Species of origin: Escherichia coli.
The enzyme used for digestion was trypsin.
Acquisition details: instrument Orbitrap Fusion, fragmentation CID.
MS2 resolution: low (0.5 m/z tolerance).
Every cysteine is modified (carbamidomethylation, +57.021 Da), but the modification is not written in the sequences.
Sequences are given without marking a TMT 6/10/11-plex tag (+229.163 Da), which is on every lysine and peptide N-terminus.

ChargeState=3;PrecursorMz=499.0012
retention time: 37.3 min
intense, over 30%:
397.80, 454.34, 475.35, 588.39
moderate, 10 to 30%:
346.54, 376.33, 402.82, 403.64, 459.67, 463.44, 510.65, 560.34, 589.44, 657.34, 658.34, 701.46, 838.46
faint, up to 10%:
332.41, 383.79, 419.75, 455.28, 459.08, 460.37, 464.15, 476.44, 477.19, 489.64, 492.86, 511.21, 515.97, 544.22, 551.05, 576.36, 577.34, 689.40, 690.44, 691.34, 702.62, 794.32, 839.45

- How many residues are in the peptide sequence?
  Number of residues: 10.

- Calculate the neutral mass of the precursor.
  In daltons, 1493.982, from (m/z − 1.00728) × 3.

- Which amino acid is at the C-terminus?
  K, that is, lysine.

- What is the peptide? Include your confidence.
  TAAALHILVK
Certainty: near certain, 99%
Next best: none close

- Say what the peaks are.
  376.33 y1+
397.80 b6++
419.75 y5++
454.34 b7++
475.35 y2+
510.65 b8++
544.22 b4+
560.34 b9++
588.39 y3+
589.44 y3+ M+1
657.34 b5+
658.34 b5+ M+1
701.46 y4+
702.62 y4+ M+1
794.32 b6+
838.46 y5+
839.45 y5+ M+1

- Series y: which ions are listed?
  y1, y2, y3, y4 and y5.

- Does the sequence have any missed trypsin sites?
  There are none.

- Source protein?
  Peptidyl-prolyl cis-trans isomerase C (ppiC, P0A9L7), residues 4 to 13.

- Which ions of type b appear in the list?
  b4, b5, b6, b7, b8 and b9.